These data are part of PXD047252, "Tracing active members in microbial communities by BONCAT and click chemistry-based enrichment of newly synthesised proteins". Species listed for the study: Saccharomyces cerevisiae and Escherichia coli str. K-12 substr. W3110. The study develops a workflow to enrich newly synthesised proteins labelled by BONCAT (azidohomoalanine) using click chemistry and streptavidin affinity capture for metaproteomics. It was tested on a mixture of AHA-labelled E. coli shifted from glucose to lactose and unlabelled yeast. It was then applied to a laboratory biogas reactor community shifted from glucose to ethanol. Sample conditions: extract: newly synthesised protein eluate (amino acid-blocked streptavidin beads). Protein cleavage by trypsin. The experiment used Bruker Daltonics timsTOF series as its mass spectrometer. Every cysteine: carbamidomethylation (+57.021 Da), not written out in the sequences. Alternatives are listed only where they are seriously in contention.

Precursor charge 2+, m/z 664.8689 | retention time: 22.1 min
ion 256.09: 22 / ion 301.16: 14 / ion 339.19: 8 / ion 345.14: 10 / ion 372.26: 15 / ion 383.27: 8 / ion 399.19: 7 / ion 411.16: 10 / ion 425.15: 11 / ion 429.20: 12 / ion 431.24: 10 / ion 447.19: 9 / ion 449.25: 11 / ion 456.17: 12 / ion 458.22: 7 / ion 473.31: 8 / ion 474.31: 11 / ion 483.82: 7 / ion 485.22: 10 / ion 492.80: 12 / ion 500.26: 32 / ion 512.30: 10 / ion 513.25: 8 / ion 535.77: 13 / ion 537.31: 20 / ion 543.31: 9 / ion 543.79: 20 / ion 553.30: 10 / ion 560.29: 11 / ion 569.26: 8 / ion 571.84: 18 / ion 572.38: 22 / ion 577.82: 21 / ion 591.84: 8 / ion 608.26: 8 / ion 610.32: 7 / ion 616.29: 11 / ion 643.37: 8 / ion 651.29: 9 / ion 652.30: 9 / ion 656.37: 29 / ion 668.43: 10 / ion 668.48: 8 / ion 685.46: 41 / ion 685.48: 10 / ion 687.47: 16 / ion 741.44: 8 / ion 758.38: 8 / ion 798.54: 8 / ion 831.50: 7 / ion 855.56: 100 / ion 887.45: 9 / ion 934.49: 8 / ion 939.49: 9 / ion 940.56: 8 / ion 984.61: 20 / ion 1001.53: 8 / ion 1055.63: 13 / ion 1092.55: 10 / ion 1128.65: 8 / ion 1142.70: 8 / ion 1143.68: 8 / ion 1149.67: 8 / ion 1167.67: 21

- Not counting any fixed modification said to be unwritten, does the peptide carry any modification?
  No, none to report.

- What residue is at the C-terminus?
  Lysine, i.e. K.

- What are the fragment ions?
  372.26 y3 | 473.31 y4 | 572.38 y5 | 685.46 y6 | 798.54 y7 | 855.56 y8 | 984.61 y9 | 492.80 y9 2+ | 1055.63 y10 | 1142.70 y11 | 571.84 y11 2+ | 345.14 b4 | 668.43 y6-NH3 | 256.09 b3-H2O | 456.17 b5-H2O | 939.49 b10-H2O | 656.37 prec-NH3 2+

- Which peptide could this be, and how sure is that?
  GESAEGLLVTKPK
Reliability: 99%

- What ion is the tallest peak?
  The m/z 855.56 peak is y8, meaning the last 8 residues (GLLVTKPK), charge 1+.

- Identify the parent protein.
  Leu/Ile/Val-binding protein (livJ, P0AD98, Escherichia coli), residues 261 to 273; the same sequence is also encoded elsewhere (other genes: 1).

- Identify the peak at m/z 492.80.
  The peak at m/z 492.80 comes from y9 2+, that is, the last 9 residues (EGLLVTKPK), charge 2+.